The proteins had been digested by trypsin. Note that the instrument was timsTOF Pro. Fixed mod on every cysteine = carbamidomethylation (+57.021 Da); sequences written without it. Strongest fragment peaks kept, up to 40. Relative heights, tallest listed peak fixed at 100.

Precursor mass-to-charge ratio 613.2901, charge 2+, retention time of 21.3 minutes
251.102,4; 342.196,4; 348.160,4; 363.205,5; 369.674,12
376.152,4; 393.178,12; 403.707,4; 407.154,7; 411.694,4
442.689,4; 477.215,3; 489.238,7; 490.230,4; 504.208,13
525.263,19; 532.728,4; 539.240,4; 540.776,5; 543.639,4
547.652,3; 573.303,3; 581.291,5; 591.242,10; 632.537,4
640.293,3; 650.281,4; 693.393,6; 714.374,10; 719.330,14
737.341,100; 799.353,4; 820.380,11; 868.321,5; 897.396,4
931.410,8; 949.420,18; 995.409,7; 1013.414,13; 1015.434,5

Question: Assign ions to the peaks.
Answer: [(525.263, "y4"), (640.293, "y5"), (737.341, "y6"), (442.689, "y7^2"), (1013.414, "y8"), (342.196, "b3"), (489.238, "b4"), (719.330, "y6-H2O"), (820.380, "y7-CH4SO"), (949.420, "y8-CH4SO"), (995.409, "y8-H2O"), (581.291, "p-CH4SO^2"), (376.152, "int. VEM(ox)"), (407.154, "int. DYQ"), (504.208, "int. PDYQ")]

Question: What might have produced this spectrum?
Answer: LVEM(ox)PDYQSK
ID confidence: very strong

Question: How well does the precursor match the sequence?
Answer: Computed m/z 613.2921, giving -3.3 ppm error.